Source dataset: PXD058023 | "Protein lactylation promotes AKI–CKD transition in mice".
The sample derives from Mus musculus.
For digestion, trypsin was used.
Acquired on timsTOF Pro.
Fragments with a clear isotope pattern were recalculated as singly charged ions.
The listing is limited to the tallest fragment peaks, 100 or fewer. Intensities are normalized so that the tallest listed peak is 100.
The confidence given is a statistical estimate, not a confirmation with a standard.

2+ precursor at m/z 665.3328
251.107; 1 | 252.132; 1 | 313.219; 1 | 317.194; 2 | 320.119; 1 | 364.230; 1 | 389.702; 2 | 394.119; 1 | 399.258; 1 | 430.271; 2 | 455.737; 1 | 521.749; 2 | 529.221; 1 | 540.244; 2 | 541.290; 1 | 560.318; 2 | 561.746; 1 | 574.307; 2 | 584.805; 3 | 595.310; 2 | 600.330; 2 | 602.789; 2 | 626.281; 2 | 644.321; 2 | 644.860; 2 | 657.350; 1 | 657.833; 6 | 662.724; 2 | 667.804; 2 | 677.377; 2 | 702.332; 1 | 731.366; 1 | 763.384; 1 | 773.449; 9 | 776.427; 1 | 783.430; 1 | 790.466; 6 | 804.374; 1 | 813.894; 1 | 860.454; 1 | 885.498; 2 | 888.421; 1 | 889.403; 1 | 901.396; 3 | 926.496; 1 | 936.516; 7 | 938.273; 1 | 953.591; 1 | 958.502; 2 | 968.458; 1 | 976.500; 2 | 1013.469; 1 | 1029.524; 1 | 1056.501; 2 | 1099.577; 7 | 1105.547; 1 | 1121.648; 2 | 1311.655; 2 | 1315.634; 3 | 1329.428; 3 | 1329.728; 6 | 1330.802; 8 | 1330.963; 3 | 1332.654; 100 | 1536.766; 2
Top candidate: TEYYK[hydroxyisobutyryl]ELAAR (uncertain)
Marked peaks: y3 = 317.194, y4 = 430.271, y8-H2O 2+ = 541.290, y6 = 773.449, y7 = 936.516, b7 = 1013.469, y8 = 1099.577